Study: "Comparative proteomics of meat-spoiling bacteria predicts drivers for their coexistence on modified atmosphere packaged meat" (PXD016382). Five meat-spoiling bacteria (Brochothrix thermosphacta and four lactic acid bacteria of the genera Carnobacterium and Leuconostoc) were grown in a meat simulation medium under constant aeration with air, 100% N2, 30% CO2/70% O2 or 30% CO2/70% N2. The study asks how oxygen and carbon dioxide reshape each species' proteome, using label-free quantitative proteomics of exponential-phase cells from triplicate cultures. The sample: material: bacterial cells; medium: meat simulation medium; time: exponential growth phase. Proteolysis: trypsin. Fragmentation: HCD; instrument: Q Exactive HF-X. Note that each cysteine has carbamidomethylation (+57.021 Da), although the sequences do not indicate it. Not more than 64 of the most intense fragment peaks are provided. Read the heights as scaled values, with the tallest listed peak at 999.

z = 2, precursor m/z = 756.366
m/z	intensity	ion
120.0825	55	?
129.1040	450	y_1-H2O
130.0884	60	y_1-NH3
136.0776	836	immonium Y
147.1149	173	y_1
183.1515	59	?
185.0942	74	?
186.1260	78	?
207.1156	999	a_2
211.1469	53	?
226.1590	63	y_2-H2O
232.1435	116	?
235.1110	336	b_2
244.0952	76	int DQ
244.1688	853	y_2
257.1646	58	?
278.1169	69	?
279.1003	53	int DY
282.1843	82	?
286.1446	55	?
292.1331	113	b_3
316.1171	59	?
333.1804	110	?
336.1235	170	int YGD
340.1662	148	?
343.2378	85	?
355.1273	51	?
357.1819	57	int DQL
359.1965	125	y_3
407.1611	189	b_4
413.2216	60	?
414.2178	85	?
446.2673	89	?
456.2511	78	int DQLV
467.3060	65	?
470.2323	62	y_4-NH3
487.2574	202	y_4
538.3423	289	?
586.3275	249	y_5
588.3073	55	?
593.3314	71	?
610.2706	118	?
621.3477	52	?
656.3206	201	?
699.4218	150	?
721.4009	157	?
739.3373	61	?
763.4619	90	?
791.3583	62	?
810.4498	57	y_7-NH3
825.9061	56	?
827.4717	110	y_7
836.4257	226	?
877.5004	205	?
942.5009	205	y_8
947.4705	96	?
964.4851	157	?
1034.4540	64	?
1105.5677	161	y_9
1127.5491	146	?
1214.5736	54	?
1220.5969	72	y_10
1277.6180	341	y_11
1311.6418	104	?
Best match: AYGDYDQLVQDPK
Assignment confidence: very strong
Molecular formula: C67H98N16O24
Cleavages seen: 10 of 12
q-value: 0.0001
Protein match: Gfo/Idh/MocA family oxidoreductase (RAK27_00995, A0AAW9K4H3)
Residues: 52-64
Residues the ladder does not order: A1-Y2, Q7-L8